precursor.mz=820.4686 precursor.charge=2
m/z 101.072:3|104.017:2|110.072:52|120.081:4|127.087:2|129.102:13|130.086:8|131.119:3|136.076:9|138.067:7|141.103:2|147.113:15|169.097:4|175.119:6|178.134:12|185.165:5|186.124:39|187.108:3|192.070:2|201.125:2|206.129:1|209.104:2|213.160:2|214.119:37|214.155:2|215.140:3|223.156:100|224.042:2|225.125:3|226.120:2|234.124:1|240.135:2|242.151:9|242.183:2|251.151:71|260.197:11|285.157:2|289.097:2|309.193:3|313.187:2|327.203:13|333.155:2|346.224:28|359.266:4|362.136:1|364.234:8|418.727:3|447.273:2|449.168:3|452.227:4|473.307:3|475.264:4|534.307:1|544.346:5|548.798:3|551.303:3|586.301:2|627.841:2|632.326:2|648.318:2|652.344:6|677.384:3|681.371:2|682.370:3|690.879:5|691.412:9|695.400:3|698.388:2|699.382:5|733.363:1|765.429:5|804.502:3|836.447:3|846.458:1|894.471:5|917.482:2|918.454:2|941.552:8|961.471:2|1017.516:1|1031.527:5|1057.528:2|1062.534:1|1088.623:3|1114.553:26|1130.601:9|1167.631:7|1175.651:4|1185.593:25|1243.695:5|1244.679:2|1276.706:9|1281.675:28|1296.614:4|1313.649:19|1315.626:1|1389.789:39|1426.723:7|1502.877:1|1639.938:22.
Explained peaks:
147.113 → y1 +K
260.197 → y2 +I
359.266 → y3 +V
473.307 → y4 +N
544.346 → y5 +A
691.412 → y6 +F
804.502 → y7 +L
941.552 → y8 +H
1088.623 → y9 +F
1175.651 → y10 +S
1276.706 → y11 +T
1389.789 → y12 +L
695.400 → y12++
1502.877 → y13 +I
251.151 → b2 +HI
364.234 → b3 +L
699.382 → b6 +TSF
836.447 → b7 +H
418.727 → b7++
475.264 → b8++ +L
548.798 → b9++ +F
1167.631 → b10 +A
1281.675 → b11 +N
690.879 → b12++ +V
129.102 → y1-H2O
130.086 → y1-NH3
346.224 → b3-H2O
447.273 → b4-H2O
534.307 → b5-H2O
681.371 → b6-H2O
632.326 → b11-H2O++
682.370 → b12-NH3++
223.156 → a2
1639.938 → prec
185.165 → internal VI-CO
186.124 → internal NV-CO
213.160 → internal VI
214.119 → internal NV
215.140 → internal LT
285.157 → internal ANV
327.203 → internal NVI
333.155 → internal FAN
110.072 → imm. H
120.081 → imm. F
Candidate: HILTSFHLFANVIK
Estimated confidence: confident, 99%
PTMs: none; Intensity explained: 71%; Bond coverage: 13 of 13; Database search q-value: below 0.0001; Protein: Uncharacterized protein YjoA (yjoA, O34334); Protein positions: 47-60; Protein's organism: Bacillus subtilis; Precursor neutral mass: 1638.923 Da

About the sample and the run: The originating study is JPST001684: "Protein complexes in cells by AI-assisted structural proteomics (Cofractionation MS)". Sample organism: Bacillus subtilis subsp. subtilis str. 168. Cleavage enzyme: trypsin. Instrument for these spectra: Q Exactive.